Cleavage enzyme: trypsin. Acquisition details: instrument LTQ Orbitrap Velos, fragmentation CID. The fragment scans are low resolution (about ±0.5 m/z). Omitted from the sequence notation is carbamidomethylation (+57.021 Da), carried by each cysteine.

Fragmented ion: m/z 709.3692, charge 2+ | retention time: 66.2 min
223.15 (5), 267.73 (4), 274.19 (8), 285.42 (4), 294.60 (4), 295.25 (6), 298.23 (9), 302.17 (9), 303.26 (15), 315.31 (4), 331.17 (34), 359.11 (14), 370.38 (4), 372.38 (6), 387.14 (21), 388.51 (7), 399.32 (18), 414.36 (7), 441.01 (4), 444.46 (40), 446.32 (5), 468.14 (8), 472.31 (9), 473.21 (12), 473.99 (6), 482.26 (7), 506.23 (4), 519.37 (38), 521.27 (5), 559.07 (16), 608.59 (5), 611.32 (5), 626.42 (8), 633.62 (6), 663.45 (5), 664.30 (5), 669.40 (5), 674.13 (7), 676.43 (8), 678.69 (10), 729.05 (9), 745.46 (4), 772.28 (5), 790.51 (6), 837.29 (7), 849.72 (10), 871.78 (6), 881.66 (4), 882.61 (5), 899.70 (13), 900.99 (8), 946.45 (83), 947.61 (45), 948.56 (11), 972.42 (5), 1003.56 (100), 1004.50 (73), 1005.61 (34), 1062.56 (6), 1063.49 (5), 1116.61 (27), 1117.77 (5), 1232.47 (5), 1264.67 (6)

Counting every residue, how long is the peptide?
The peptide is 13 residues long.

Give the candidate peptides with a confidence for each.
1) GPFIGPGCLPQFK | 99%

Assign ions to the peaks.
274.19 [a3]; 302.17 [b3]; 472.31 [b5]; 519.37 [y4]; 559.07 [y10++]; 626.42 [b7]; 946.45 [y8]; 947.61 [y8 13C]; 1003.56 [y9]; 1004.50 [y9 13C]; 1116.61 [y10]; 1117.77 [y10 13C]

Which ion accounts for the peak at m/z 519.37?
m/z 519.37 is identified as y4, representing the last 4 residues (PQFK), charge 1+.

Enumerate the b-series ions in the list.
b3, b5 and b7.

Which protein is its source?
Acrosin (ACR, P08001), residues 153 to 165 (not unique: other genes encoding it, 10).

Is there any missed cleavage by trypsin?
There are none.